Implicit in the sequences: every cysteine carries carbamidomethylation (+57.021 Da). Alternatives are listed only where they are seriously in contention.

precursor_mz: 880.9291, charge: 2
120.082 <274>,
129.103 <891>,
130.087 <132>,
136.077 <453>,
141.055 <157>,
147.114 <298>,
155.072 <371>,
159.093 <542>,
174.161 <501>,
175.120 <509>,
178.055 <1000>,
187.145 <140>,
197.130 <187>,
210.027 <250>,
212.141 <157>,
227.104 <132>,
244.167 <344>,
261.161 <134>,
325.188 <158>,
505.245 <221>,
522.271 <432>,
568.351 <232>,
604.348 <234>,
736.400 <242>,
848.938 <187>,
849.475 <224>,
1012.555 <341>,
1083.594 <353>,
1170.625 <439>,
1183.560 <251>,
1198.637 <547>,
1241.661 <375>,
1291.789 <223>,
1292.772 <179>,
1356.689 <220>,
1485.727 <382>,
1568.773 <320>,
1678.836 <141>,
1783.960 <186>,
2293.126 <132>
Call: KM[Oxidation]EDASAYLTLPSYR
Probability correct: 99%
Modified residues: oxidation on M2 | Chemical formula: C77H121N19O26S | Monoisotopic mass: 1759.8451 Da | Bond coverage: 9 of 14 | From protein: Dedicator of cytokinesis protein 2 (DOCK2, Q92608) | Organism: Homo sapiens
Annotation: imm(Y) at 136.077, y1 at 175.120, b2-CH4SO at 212.141, y4-NH3 at 505.245, y4 at 522.271, y6 at 736.400, prec-CH4SO²⁺ at 848.938, y8 at 1012.555, y9 at 1083.594, y10 at 1170.625, y11 at 1241.661, y12 at 1356.689, y13 at 1485.727, y14-CH4SO at 1568.773

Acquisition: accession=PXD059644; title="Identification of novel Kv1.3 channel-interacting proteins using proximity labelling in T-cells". The specimen is from Homo sapiens. Experimental condition: strain: Jurkat clone E6-1; material: cells; medium: RPMI-1640 with 10% FBS. The protease used was trypsin. Run on Q Exactive. Processing: isotope clusters collapsed and converted to charge 1; other peaks left as measured.